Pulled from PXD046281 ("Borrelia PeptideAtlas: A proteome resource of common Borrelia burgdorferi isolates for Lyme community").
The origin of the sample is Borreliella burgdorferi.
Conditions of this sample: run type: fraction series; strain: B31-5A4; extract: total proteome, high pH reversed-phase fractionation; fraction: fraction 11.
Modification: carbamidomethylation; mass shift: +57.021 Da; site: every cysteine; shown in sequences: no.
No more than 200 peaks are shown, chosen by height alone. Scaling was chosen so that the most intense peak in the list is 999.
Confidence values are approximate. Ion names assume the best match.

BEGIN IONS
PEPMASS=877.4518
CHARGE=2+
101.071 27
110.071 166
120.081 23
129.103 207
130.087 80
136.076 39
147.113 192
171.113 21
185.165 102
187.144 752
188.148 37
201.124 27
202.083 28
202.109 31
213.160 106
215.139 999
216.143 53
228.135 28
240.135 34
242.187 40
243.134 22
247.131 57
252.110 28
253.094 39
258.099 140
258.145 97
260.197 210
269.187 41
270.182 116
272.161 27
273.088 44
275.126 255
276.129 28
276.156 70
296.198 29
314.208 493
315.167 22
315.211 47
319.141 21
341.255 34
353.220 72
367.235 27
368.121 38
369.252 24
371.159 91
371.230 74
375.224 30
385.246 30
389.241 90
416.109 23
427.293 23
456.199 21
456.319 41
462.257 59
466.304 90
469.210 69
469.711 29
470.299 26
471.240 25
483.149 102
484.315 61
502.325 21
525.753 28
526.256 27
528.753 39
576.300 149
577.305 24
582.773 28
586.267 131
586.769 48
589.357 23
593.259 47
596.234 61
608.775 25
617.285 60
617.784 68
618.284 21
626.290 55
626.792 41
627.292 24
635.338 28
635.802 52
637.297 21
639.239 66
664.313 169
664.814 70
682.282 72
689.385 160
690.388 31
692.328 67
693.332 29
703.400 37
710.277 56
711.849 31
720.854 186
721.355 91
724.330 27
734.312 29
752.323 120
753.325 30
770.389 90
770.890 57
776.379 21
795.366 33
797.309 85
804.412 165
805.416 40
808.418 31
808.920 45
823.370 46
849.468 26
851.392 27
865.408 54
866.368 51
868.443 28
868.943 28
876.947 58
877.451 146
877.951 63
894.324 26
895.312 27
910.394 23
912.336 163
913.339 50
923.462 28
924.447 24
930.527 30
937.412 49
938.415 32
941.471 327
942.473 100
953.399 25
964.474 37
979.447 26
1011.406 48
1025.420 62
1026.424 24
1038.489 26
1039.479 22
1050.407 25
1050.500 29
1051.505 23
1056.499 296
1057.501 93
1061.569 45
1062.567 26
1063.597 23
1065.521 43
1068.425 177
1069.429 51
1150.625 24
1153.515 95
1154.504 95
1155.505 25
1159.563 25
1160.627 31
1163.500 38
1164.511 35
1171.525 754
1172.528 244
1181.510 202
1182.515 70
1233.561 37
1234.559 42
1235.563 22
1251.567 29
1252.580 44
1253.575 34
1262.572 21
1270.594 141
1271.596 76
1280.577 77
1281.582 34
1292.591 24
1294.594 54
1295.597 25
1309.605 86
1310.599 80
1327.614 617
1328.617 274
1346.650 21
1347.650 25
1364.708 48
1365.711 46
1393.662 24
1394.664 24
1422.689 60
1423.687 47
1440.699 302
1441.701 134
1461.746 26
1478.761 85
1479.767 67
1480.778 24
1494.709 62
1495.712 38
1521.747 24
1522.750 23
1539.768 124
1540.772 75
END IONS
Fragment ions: 147.113 [y1]; 260.197 [y2]; 375.224 [y3]; 462.257 [y4]; 576.300 [y5]; 689.385 [y6]; 804.412 [y7]; 941.471 [y8]; 471.240 [y8²⁺]; 1056.499 [y9]; 528.753 [y9²⁺]; 1171.525 [y10]; 586.267 [y10²⁺]; 1270.594 [y11]; 635.802 [y11²⁺]; 1327.614 [y12]; 664.313 [y12²⁺]; 1440.699 [y13]; 720.854 [y13²⁺]; 1539.768 [y14]; 770.389 [y14²⁺]; 215.139 [b2]; 314.208 [b3]; 427.293 [b4]; 484.315 [b5]; 1065.521 [b10]; 1494.709 [b14]; 129.103 [y1-H2O]; 130.087 [y1-NH3]; 242.187 [y2-H2O]; 923.462 [y8-H2O]; 924.447 [y8-NH3]; 1038.489 [y9-H2O]; 1039.479 [y9-NH3]; 1153.515 [y10-H2O]; 1154.504 [y10-NH3]; 1252.580 [y11-H2O]; 1309.605 [y12-H2O]; 1422.689 [y13-H2O]; 711.849 [y13-H2O²⁺]; 1521.747 [y14-H2O]; 296.198 [b3-H2O]; 466.304 [b5-H2O]; 187.144 [a2]; 456.319 [a5]; 868.443 [precursor-H2O²⁺]; 877.451 [precursor²⁺]; 171.113 [int. LG]; 185.165 [int. IV-CO]; 202.083 [int. NS]; 213.160 [int. IV]; 228.135 [int. IN]; 253.094 [int. DH]; 270.182 [int. VLG]; 315.167 [int. INS]; 368.121 [int. N(deam)DH]; 369.252 [int. VLGV]; 483.149 [int. N(deam)DHD]; 110.071 [imm. H]; 188.148 [a2 iso1]; 216.143 [b2 iso1]; 315.211 [b3 iso1]; 577.305 [y5 iso1]; 586.769 [y10²⁺ iso1]; 664.814 [y12²⁺ iso1]; 690.388 [y6 iso1]; 721.355 [y13²⁺ iso1]; 770.890 [y14²⁺ iso1]; 805.416 [y7 iso1]; 868.943 [precursor-H2O²⁺ iso1]; 877.951 [precursor²⁺ iso1]; 942.473 [y8 iso1]; 1057.501 [y9 iso1]; 1155.505 [y10-NH3 iso1]; 1172.528 [y10 iso1]; 1253.575 [y11-H2O iso1]; 1271.596 [y11 iso1]; 1310.599 [y12-H2O iso1]; 1328.617 [y12 iso1]; 1423.687 [y13-H2O iso1]; 1441.701 [y13 iso1]; 1495.712 [b14 iso1]; 1522.750 [y14-H2O iso1]; 1540.772 [y14 iso1]
Candidates, best first: {"TIVLGVN(deam)DHDINSDLK": "99%"}
PTMs: deamidation on N7 | Elemental formula: C75H124N20O28 | Theoretical neutral mass: 1752.8894 Da | Precursor mass error: -0.2 ppm | Neutral mass: 1752.889 Da | Order not fixed by the main ion series: T1-I2